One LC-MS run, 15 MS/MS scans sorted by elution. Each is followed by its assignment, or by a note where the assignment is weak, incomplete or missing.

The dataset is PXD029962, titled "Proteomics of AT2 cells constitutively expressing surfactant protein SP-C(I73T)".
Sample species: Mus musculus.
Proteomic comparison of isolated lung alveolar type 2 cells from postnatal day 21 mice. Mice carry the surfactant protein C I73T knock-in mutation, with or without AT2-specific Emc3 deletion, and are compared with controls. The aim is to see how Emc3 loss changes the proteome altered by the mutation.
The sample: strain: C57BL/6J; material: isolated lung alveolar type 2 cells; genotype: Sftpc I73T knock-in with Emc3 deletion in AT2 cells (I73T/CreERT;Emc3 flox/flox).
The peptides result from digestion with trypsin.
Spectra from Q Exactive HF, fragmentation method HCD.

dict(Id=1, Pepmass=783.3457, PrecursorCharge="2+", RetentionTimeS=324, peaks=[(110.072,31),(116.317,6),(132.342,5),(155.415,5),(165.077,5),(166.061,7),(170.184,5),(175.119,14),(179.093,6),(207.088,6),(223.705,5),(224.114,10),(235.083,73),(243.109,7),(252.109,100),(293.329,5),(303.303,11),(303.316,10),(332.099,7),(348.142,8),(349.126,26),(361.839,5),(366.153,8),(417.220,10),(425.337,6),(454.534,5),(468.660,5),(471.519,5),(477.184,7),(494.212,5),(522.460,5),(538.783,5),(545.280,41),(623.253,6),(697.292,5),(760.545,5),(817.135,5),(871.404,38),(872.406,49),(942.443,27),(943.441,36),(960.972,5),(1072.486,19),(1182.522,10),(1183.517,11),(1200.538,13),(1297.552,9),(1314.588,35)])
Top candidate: no peptide assigned

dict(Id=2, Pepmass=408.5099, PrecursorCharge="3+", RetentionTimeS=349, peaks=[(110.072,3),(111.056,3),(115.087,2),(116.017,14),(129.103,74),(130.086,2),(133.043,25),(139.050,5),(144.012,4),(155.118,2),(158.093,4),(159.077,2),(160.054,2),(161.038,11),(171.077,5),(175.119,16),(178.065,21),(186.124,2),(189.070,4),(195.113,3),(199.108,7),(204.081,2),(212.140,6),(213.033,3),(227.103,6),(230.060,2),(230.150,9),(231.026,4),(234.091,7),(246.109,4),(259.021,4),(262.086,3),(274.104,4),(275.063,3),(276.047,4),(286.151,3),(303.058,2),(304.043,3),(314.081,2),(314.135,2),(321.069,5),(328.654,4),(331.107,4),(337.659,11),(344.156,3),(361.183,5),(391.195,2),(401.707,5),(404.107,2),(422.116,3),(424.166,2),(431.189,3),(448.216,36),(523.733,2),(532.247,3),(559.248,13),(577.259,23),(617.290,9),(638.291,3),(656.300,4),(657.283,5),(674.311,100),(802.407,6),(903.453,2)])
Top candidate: C(cam)C(cam)TKPESE(cam)R 90%
Elemental formula: C46H78N16O19S2
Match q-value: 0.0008
Protein match: Albumin (ALB, P02769)
Assigned peaks:
175.12	y1
361.18	y2
448.22	y3
577.26	y4
674.31	y5
337.66	y5^2+
802.41	y6
401.71	y6^2+
903.45	y7
532.25	y8^2+
321.07	b2
422.12	b3
158.09	y1-NH3
344.16	y2-NH3
431.19	y3-NH3
559.25	y4-H2O
656.30	y5-H2O
657.28	y5-NH3
328.65	y5-H2O^2+
523.73	y8-NH3^2+
303.06	b2-H2O
404.11	b3-H2O
133.04	a1
199.11	internal PE-CO
212.14	internal TK-H2O
227.10	internal PE
230.15	internal TK
234.09	internal C(cam)T-CO
246.11	internal SE(cam)-CO
262.09	internal C(cam)T
274.10	internal SE(cam)
314.14	internal PES

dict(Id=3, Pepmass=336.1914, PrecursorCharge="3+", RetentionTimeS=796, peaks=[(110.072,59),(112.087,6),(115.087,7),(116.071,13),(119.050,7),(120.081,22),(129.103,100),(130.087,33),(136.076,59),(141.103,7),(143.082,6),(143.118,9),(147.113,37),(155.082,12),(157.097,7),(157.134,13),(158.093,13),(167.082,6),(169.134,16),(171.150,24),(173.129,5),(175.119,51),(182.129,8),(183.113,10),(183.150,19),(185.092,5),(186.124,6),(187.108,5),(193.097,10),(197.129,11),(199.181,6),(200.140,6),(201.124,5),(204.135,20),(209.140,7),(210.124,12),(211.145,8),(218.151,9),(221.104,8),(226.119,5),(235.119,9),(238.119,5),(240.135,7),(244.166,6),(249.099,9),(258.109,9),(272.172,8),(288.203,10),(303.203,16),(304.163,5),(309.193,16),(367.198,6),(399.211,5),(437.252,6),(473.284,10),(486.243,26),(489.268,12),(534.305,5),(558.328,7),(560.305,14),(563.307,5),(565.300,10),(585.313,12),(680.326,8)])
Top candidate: KVVDYT(-h2o)TAK 35%; else KVVDYTT(-h2o)AK 35%; else KVVD(-h2o)YTTAK 15%
Too few site-determining ions to place the modification firmly.
Protein match: Ras-related protein Rab-1A (Rab1a, P62821)
Assigned peaks, assuming the first:
147.11	y1
218.15	y2
565.30	y5
680.33	y6
129.10	y1-H2O
130.09	y1-NH3
200.14	y2-H2O
201.12	y2-NH3
211.15	b2-NH3
136.08	immonium Y

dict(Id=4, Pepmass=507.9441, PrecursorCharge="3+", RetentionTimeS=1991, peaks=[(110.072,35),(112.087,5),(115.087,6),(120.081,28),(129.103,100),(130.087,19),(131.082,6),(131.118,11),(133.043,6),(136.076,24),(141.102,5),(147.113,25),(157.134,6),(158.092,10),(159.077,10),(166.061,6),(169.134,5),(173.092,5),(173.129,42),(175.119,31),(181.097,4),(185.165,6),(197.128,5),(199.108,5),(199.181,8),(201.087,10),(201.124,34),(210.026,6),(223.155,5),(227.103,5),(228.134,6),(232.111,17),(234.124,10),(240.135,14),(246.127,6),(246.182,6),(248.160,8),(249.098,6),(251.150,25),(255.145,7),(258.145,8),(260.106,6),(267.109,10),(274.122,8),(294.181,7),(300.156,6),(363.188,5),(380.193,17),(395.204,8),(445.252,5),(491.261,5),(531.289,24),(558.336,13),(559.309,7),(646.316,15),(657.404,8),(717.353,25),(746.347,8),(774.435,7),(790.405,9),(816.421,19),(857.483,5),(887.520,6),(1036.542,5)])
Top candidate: LC(cam)VLHEKT(-h2o)PVSEK 40%; else LC(cam)VLHE(-h2o)KTPVSEK 25%
Too few site-determining ions to place the modification firmly.
Assigned peaks, assuming the first:
147.11	y1
363.19	y3
559.31	y5
1036.54	y9
274.12	b2
129.10	y1-H2O
130.09	y1-NH3
258.15	y2-H2O
173.09	y3-H2O^2+
246.13	a2
110.07	immonium H
133.04	immonium C(cam)

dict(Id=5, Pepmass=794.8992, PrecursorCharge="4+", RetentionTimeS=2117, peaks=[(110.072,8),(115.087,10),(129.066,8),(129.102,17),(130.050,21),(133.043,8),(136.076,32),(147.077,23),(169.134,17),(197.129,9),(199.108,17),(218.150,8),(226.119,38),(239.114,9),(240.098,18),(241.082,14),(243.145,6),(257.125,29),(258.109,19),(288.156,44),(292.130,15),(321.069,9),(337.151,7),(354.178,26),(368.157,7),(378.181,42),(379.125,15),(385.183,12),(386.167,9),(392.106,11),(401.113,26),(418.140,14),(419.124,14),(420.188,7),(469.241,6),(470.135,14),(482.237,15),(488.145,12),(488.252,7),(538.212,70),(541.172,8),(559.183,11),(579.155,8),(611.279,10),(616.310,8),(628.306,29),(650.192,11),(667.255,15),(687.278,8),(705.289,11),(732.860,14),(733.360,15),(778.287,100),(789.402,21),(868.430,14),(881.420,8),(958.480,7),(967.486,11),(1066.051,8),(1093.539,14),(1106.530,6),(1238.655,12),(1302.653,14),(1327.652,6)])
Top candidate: RPTEQQQPQPHHIPTSAPVYQQPQQQQ 90%
Elemental formula: C137H210N44O44
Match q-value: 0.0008
Protein match: LIM and SH3 domain protein 1 (Lasp1, Q61792)
Assigned peaks:
147.08	y1
628.31	y5
868.43	b7
1093.54	b9
1327.65	b11
732.86	b12^2+
789.40	b13^2+
967.49	b17^2+
129.07	y1-H2O
130.05	y1-NH3
257.13	y2-H2O
258.11	y2-NH3
385.18	y3-H2O
386.17	y3-NH3
611.28	y5-NH3
958.48	b17-H2O^2+
354.18	internal QQP
420.19	internal YQQ
482.24	internal QQQP
488.25	internal PVYQ
616.31	internal PVYQQ
110.07	immonium H
136.08	immonium Y
733.36	b12^2+ isotope

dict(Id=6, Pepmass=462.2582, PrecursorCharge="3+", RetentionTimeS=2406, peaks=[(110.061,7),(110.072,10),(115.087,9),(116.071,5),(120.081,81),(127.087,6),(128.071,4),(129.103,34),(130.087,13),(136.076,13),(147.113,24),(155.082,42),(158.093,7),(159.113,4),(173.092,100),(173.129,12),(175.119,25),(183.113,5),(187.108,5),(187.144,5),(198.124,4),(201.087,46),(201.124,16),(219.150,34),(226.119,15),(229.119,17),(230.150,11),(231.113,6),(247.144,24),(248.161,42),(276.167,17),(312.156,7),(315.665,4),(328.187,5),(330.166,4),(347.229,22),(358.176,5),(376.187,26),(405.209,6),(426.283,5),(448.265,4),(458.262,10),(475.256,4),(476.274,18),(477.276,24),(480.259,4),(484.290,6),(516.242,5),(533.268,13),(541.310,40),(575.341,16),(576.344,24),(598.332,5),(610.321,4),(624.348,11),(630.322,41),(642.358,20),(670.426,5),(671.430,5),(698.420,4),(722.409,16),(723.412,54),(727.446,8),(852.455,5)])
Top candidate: (cam)-RLVDTLPQETR 65%
Assigned peaks:
175.12	y1
276.17	y2
405.21	y3
533.27	y4
630.32	y5
315.67	y5^2+
426.28	b3
541.31	b4
642.36	b5
158.09	y1-NH3
516.24	y4-NH3
624.35	b5-H2O

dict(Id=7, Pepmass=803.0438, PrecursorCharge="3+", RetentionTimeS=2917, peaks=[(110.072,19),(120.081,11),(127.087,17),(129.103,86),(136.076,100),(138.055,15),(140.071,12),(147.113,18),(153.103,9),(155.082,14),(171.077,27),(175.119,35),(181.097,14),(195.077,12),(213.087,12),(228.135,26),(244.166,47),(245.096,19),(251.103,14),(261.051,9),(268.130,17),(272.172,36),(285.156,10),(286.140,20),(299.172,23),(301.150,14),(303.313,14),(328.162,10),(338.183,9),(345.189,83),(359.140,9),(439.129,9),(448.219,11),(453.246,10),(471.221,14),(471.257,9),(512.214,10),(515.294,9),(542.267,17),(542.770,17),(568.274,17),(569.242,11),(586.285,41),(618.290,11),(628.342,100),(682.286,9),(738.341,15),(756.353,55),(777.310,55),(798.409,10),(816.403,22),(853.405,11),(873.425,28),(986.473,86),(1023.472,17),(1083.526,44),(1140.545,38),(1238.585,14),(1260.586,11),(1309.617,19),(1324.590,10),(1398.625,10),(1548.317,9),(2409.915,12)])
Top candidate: DGIKGDP(ox)GPP(ox)GPM(ox)GPP(ox)GGMP(ox)GLP(ox)GR 40%; else DGIKGDP(ox)GPP(ox)GP(ox)MGPP(ox)GGMP(ox)GLP(ox)GR 35%
Too few site-determining ions to place the modification firmly.
Assigned peaks, assuming the first:
175.12	y1
345.19	y3
515.29	y5
628.34	y6
816.40	y8
873.43	y9
986.47	y10
1083.53	y11
542.27	y11^2+
1140.55	y12
286.14	b3
471.26	b5
586.29	b6
756.35	b8
853.41	b9
1023.47	b11
1324.59	b14
328.16	y3-NH3
268.13	b3-H2O
453.25	b5-H2O
568.27	b6-H2O
738.34	b8-H2O
1260.59	b14-CH4SO
127.09	internal GP-CO
155.08	internal GP
171.08	internal P(ox)G
245.10	internal PM(ox)
301.15	internal KGD
359.14	internal GPM(ox)G
512.21	internal PP(ox)GPM(ox)
569.24	internal PP(ox)GPM(ox)G
542.77	y11^2+ isotope

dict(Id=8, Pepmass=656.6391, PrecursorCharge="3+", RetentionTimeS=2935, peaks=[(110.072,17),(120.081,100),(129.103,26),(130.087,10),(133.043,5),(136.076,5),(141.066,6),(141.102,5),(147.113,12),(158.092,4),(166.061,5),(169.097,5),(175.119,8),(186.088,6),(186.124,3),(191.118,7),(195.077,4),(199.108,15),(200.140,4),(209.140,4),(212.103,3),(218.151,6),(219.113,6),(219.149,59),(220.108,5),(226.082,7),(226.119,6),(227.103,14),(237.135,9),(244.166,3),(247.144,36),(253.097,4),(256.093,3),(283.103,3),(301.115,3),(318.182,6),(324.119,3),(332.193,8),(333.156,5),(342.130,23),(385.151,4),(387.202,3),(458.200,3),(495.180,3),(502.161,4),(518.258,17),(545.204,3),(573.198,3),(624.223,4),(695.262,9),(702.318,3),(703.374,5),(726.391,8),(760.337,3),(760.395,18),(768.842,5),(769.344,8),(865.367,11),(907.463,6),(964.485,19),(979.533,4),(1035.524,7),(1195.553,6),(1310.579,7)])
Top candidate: VFANPEDC(cam)AGFGK(cam)GENAK 75%
Assigned peaks:
147.11	y1
218.15	y2
332.19	y3
518.26	y5
703.37	y6
760.40	y7
907.46	y8
964.49	y9
1035.52	y10
1195.55	y11
1310.58	y12
768.84	y14^2+
247.14	b2
318.18	b3
129.10	y1-H2O
130.09	y1-NH3
200.14	y2-H2O
219.15	a2
158.09	internal AN-CO
186.09	internal AN
191.12	internal FA-CO
199.11	internal PE-CO
212.10	internal NP
219.11	internal FA
227.10	internal PE
283.10	internal GEN-H2O
301.12	internal GEN
324.12	internal PED-H2O
333.16	internal FAN
342.13	internal PED
502.16	internal PEDC(cam)
573.20	internal PEDC(cam)A
120.08	immonium F
133.04	immonium C(cam)
769.34	y14^2+ isotope

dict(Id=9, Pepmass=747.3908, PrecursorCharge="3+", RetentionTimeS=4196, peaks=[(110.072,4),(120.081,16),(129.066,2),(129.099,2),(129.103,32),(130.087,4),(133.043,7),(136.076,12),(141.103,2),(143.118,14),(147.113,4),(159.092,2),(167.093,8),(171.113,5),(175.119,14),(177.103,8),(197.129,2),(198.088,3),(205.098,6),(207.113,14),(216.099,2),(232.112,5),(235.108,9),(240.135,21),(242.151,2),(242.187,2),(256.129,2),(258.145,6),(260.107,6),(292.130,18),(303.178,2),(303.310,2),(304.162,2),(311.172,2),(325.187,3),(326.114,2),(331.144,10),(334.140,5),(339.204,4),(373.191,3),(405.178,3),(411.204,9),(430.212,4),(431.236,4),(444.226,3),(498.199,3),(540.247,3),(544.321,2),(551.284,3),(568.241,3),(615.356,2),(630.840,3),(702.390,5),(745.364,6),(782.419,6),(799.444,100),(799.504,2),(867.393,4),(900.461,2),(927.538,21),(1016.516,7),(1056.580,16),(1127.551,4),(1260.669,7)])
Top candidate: AVC(cam)VLKGDGPVQGTIH(cam)FEQK 40%
Assigned peaks:
147.11	y1
551.28	y4
745.36	y5
1016.52	y8
171.11	b2
331.14	b3
430.21	b4
900.46	b9
129.10	y1-H2O
130.09	y1-NH3
258.15	y2-NH3
1127.55	y9-NH3
143.12	a2
110.07	immonium H
120.08	immonium F
133.04	immonium C(cam)

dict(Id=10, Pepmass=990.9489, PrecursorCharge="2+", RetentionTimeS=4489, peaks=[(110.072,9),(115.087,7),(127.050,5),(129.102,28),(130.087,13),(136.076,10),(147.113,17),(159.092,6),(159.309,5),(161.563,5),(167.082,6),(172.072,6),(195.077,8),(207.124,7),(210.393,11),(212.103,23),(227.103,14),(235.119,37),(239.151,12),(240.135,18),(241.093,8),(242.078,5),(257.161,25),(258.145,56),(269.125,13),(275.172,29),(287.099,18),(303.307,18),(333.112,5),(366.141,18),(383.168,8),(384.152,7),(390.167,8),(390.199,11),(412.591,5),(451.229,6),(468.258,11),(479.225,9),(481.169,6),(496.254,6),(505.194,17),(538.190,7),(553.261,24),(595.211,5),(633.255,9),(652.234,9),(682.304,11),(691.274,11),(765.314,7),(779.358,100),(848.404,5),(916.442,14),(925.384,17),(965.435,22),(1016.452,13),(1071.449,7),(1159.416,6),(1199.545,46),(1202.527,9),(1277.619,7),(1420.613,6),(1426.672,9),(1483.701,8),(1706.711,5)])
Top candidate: NGN(deam)PNGGGLPHWPEYDQK 55%; else NGNPN(deam)GGGLPHWPEYDQK 35%; else N(deam)GNPNGGGLPHWPEYDQK 10%
Too few site-determining ions to place the modification firmly.
Protein match: Carboxylesterase 1D (Ces1d, Q8VCT4)
Assigned peaks, assuming the first:
147.11	y1
275.17	y2
390.20	y3
553.26	y4
682.30	y5
779.36	y6
965.44	y7
1199.55	y9
1426.67	y12
1483.70	y13
172.07	b2
287.10	b3
384.15	b4
1016.45	b11
1202.53	b12
1706.71	b16
129.10	y1-H2O
130.09	y1-NH3
257.16	y2-H2O
258.15	y2-NH3
366.14	b4-H2O
481.17	b5-NH3
538.19	b6-NH3
595.21	b7-NH3
652.23	b8-NH3
765.31	b9-NH3
207.12	internal PH-CO
212.10	internal PN
227.10	internal PE
235.12	internal PH
269.13	internal PNG
383.17	internal PNGGG
390.17	internal PEY
496.25	internal PNGGGL
505.19	internal PEYD
633.26	internal PEYDQ
110.07	immonium H
136.08	immonium Y
159.09	immonium W

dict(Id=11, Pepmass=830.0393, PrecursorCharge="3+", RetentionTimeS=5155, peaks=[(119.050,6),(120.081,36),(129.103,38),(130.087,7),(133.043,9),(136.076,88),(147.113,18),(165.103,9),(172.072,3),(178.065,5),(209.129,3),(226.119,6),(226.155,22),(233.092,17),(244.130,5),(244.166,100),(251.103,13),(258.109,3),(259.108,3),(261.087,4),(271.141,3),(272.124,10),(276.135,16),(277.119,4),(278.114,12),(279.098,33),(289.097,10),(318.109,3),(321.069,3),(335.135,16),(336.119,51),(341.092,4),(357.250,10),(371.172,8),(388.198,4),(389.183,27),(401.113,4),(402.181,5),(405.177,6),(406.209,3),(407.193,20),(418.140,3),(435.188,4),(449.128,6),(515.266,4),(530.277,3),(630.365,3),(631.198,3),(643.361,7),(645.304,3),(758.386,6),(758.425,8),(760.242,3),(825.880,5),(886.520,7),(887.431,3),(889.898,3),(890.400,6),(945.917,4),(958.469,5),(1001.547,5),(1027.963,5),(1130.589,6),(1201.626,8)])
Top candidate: YN(deam)GVFQEC(cam)C(cam)QAEDKGAC(cam)LLPK 70%; else YNGVFQEC(cam)C(cam)Q(deam)AEDKGAC(cam)LLPK 20%; else YNGVFQ(deam)EC(cam)C(cam)QAEDKGAC(cam)LLPK 10%
Too few site-determining ions to place the modification firmly.
Protein match: Albumin (ALB, P02769)
Assigned peaks, assuming the first:
147.11	y1
244.17	y2
357.25	y3
630.37	y5
758.43	y7
886.52	y8
1001.55	y9
1130.59	y10
1201.63	y11
889.90	y15^2+
279.10	b2
336.12	b3
435.19	b4
129.10	y1-H2O
130.09	y1-NH3
226.16	y2-H2O
261.09	b2-H2O
318.11	b3-H2O
251.10	a2
407.19	a4
244.13	internal DK
258.11	internal QE
272.12	internal N(deam)GV
276.14	internal FQ
289.10	internal C(cam)Q
321.07	internal C(cam)C(cam)
402.18	internal GAC(cam)L
405.18	internal FQE
418.14	internal QEC(cam)
449.13	internal C(cam)C(cam)Q
120.08	immonium F
133.04	immonium C(cam)
136.08	immonium Y
890.40	y15^2+ isotope

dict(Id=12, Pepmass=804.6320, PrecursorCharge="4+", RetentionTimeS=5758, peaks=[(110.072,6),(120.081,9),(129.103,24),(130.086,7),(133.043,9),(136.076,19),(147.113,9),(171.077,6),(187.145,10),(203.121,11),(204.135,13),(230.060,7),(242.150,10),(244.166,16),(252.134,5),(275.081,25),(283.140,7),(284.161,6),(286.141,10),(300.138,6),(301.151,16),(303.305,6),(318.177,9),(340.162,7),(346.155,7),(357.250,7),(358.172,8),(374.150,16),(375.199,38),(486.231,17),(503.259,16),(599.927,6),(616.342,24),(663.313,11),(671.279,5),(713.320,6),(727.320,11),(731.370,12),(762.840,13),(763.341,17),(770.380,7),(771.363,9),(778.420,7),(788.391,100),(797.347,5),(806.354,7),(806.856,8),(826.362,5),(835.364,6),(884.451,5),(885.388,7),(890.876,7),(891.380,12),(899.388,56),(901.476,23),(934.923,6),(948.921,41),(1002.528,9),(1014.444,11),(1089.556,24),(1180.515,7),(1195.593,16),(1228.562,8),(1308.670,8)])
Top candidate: C(cam)NVSSLHTSH(cam)C(cam)LASGEVMVSTLGDLQGNGK 35%; else C(cam)NVSSLH(cam)TSHC(cam)LASGEVMVSTLGDLQGNGK 35%
Too few site-determining ions to place the modification firmly.
Assigned peaks, assuming the first:
147.11	y1
204.14	y2
318.18	y3
375.20	y4
503.26	y5
252.13	y5^2+
616.34	y6
731.37	y7
788.39	y8
901.48	y9
1002.53	y10
1089.56	y11
275.08	b2
374.15	b3
1180.52	b10
727.32	b12^2+
762.84	b13^2+
806.35	b14^2+
599.93	b16^3+
948.92	b17^2+
1014.44	b18^2+
129.10	y1-H2O
130.09	y1-NH3
301.15	y3-NH3
358.17	y4-NH3
486.23	y5-NH3
770.38	y8-H2O
771.36	y8-NH3
884.45	y9-NH3
797.35	b14-H2O^2+
890.88	b16-NH3^2+
133.04	a1
346.16	a3
242.15	internal LQ
286.14	internal GEV
110.07	immonium H
763.34	b13^2+ isotope
806.86	b14^2+ isotope
891.38	b16-NH3^2+ isotope

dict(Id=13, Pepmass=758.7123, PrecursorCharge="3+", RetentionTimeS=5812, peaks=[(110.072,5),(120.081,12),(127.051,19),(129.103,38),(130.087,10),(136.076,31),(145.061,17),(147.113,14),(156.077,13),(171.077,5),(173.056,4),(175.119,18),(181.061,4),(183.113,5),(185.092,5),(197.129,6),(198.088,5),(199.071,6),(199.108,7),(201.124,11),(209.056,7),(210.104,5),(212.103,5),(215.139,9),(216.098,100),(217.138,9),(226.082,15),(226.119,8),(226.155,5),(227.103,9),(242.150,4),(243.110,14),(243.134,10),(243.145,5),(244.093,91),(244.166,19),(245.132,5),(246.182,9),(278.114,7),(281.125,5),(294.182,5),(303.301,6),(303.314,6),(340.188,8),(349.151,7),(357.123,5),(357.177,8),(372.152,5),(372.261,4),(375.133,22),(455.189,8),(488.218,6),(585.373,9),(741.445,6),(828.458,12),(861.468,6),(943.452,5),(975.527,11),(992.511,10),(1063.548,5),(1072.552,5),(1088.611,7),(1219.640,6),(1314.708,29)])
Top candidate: (cam)-DAMLENQTPELFQDVNKPK 85%; else D(cam)AMLENQTPELFQDVNKPK 5%
Too few site-determining ions to place the modification firmly.
Elemental formula: C98H156N26O34S
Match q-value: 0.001
Protein match: Fatty acid synthase (Fasn, P19096)
Assigned peaks, assuming the first:
147.11	y1
244.17	y2
372.26	y3
585.37	y5
828.46	y7
975.53	y8
1088.61	y9
1314.71	y11
173.06	b1
244.09	b2
375.13	b3
488.22	b4
129.10	y1-H2O
130.09	y1-NH3
226.16	y2-H2O
226.08	b2-H2O
357.12	b3-H2O
145.06	a1
216.10	a2
199.11	internal TP
215.14	internal LE-CO
217.14	internal ML-CO
227.10	internal PE
243.11	internal NQ
243.13	internal LE
243.15	internal NK
245.13	internal ML
340.19	internal PEL
357.18	internal LEN
372.15	internal ENQ
120.08	immonium F

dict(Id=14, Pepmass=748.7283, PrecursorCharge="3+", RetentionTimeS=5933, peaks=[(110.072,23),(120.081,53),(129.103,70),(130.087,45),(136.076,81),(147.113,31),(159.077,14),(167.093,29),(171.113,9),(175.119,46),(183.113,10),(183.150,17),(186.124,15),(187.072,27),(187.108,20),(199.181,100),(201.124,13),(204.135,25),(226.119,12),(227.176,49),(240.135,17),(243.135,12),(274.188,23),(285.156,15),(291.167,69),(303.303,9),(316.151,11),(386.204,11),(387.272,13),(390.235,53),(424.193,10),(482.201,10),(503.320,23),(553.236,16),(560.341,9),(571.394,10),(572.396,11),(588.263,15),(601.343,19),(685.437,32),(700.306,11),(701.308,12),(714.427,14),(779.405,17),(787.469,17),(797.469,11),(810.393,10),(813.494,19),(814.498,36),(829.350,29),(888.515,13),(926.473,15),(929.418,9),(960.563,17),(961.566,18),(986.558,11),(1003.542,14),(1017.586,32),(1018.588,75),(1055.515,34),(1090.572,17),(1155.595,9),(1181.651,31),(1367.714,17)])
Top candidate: LLEASH(cam)AFEVSDTGNLIVSGK 60%; else LLE(cam)ASHAFEVSDTGNLIVSGK 10%
Too few site-determining ions to place the modification firmly.
Assigned peaks, assuming the first:
147.11	y1
204.14	y2
291.17	y3
390.24	y4
503.32	y5
787.47	y8
888.52	y9
1003.54	y10
1090.57	y11
227.18	b2
779.41	b7
926.47	b8
1055.52	b9
129.10	y1-H2O
130.09	y1-NH3
186.12	y2-H2O
187.11	y2-NH3
199.18	a2
285.16	internal GNL
316.15	internal EVS
386.20	internal TGNL
424.19	internal ASH(cam)A
482.20	internal EASH(cam)
110.07	immonium H
120.08	immonium F

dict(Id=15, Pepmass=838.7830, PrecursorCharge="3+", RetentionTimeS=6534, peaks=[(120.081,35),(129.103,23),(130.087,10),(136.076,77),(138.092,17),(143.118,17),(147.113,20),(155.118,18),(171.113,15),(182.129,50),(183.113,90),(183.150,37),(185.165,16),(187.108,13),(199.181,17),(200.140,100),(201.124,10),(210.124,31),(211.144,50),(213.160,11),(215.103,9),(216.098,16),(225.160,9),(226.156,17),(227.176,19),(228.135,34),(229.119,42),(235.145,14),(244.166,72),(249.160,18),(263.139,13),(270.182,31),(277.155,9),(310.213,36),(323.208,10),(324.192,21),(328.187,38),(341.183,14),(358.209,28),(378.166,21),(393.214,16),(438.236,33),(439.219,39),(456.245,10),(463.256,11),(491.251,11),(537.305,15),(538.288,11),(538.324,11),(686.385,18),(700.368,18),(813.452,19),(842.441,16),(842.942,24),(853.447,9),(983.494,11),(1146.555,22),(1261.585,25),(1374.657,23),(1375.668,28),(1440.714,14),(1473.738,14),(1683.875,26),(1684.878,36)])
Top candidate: unidentified